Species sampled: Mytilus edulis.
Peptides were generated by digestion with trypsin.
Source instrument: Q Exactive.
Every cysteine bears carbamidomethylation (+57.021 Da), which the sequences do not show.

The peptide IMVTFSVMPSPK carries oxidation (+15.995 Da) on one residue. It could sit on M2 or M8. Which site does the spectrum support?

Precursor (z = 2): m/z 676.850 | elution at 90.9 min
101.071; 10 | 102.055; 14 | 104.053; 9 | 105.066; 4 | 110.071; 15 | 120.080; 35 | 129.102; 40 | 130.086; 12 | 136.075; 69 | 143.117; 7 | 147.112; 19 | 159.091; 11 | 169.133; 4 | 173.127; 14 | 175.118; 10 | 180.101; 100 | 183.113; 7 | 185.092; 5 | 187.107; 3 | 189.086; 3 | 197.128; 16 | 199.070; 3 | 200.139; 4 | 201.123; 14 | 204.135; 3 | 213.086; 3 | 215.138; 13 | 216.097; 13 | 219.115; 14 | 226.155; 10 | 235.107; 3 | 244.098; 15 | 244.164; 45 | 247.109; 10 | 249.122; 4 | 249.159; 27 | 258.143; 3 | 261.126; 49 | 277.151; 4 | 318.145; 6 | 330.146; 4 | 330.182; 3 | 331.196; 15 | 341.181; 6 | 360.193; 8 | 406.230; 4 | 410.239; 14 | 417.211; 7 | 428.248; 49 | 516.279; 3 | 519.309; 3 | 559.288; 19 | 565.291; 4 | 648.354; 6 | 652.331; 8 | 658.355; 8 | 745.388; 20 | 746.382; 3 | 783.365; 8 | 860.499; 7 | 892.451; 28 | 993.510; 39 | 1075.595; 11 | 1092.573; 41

M2 is the site: IM[Oxidation]VTFSVMPSPK. The modification must be on M2, not on M8, to fit b2 at 261.126, y9 at 993.510 and y10 at 1092.573.

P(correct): 99%
Fragment annotation: 261.13: b2, 428.25: y4, 244.16: y2, 1092.57: y10, 129.10: y1-H2O, 993.51: y9, 120.08: Imm-F, 892.45: y8, 745.39: y7, 147.11: y1, 559.29: y5, 197.13: b2-CH4SO, 331.20: y3, 219.12: internal M[Oxidation]V-CO, 201.12: internal VT, 173.13: internal VT-CO, 410.24: y4-H2O, 130.09: y1-NH3, 247.11: internal M[Oxidation]V, 226.16: y2-H2O, 104.05: Imm-M, 360.19: b3, 658.36: y6, 183.11: internal VT-H2O, 318.15: internal SVM, 185.09: internal PS, 249.12: internal TF, 187.11: internal SV, 235.11: internal FS